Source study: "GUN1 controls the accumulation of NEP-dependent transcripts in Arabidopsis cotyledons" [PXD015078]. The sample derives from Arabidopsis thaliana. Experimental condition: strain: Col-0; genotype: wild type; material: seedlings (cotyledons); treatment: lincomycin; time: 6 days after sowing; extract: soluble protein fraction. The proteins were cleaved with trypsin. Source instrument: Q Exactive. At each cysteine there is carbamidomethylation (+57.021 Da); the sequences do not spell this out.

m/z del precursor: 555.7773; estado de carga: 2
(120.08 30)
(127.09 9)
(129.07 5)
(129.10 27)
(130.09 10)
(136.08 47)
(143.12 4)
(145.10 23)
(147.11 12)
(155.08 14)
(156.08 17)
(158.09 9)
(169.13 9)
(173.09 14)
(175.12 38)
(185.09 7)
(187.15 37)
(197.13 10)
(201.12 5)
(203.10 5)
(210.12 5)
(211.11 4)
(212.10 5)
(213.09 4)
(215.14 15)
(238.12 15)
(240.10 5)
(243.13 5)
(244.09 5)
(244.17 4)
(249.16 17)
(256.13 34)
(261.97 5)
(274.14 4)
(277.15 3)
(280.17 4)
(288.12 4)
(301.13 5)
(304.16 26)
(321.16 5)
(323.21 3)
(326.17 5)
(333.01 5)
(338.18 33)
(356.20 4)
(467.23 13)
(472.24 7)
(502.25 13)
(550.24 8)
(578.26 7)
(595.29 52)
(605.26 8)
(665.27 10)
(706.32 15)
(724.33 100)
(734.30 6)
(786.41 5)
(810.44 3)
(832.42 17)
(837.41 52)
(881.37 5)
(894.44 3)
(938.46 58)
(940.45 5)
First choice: ATTLEQEYR
Confidence: confident
Other possibilities: none close
Monoisotopic mass: 1109.5353 Da
Error: +4.3 ppm
Neutral mass: 1109.540 Da
Peaks accounted for: Y immonium = 136.08; a2 = 145.10; b2-18 = 155.08; y1-17 = 158.09; b2 = 173.09; y1 = 175.12; int TT-18 = 185.09; int TL-28 = 187.15; int TL-18 = 197.13; int TT = 203.10; int TL = 215.14; int LE = 243.13; b3-18 = 256.13; b3 = 274.14; y2-17 = 321.16; y2 = 338.18; y3 = 467.23; int TLEQ = 472.24; y4-17 = 578.26; y4 = 595.29; y5-18 = 706.32; y5 = 724.33; y6 = 837.41; y7 = 938.46